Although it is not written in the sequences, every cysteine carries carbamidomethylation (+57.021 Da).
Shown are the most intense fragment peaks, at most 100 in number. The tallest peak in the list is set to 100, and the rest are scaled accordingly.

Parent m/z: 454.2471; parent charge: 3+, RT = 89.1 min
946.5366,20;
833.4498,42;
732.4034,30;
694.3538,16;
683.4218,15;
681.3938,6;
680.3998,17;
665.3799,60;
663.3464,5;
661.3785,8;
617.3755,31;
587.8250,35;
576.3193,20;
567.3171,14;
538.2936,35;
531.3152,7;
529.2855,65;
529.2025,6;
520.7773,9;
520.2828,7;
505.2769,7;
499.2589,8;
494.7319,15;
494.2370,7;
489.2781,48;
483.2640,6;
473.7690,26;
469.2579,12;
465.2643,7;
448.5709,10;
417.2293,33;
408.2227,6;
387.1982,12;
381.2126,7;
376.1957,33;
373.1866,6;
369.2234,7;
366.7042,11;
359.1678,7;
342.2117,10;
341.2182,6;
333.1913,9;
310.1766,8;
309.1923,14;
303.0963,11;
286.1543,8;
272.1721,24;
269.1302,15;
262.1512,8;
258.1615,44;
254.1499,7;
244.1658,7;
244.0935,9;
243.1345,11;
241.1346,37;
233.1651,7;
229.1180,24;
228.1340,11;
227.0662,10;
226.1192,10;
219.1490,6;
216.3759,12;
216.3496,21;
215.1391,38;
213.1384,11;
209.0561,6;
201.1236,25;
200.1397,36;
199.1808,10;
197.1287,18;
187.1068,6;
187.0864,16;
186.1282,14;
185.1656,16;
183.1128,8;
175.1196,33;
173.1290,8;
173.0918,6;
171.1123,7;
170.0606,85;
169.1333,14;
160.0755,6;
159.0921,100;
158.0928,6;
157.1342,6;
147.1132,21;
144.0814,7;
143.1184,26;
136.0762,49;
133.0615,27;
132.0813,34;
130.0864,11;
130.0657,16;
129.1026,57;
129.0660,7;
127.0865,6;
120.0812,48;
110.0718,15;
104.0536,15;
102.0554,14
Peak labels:
y1: 175.1196
y2: 262.1512
y3: 376.1957
y4: 489.2781
y5: 617.3755
y5 2+: 309.1923
y6: 732.4034
y6 2+: 366.7042
y7: 833.4498
y7 2+: 417.2293
y8: 946.5366
y8 2+: 473.7690
y9 2+: 538.2936
y10 2+: 587.8250
b2: 286.1543
y1-NH3: 158.0928
y3-NH3: 359.1678
y7-H2O 2+: 408.2227
y9-H2O 2+: 529.2855
a2: 258.1615
precursor-NH3 3+: 448.5709
imm(E): 102.0554
imm(W): 159.0921
Candidates, best first:
* WVELTDKLNSR, 0.99
Molecular formula: C60H97N17O19
Theoretical neutral mass: 1359.7147 Da
Precursor error: +3.5 ppm
Share of listed intensity explained: 35%
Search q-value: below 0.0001
Protein match: Microtubule-actin cross-linking factor 1, isoforms 1/2/3/4/5 (MACF1, Q9UPN3)
Location: 4669-4679
Organism: Homo sapiens

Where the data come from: Sample source (organism): Homo sapiens. Protease for the digest: trypsin. Setup: Q Exactive HF, HCD.